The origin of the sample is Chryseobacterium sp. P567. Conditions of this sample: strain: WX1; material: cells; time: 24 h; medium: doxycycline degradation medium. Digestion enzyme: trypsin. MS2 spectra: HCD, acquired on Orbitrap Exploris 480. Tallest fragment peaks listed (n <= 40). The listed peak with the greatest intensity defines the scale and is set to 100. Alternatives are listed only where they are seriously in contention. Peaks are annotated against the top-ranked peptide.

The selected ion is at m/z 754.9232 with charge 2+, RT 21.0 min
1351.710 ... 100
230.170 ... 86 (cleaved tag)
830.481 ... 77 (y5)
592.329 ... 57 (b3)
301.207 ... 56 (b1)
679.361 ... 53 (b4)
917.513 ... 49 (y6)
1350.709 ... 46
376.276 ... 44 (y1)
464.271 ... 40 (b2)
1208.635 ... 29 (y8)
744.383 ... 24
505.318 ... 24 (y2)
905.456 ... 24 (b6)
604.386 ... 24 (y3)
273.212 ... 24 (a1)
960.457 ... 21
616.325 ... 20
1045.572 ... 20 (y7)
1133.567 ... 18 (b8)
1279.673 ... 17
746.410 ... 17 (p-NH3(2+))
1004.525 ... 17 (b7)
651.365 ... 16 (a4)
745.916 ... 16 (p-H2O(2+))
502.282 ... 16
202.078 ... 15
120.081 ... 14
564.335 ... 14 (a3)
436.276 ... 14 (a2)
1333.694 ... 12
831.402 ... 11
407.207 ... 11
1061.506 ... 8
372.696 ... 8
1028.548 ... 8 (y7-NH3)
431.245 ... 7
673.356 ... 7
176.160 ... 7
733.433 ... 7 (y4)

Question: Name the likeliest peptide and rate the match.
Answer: [TMT6plex]-AYQSPEVEK[TMT6plex] (confidence 99%)

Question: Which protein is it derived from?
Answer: Lipoprotein (EU348_06795, A0A411DKS1, Chryseobacterium indologenes), residues 246 to 254.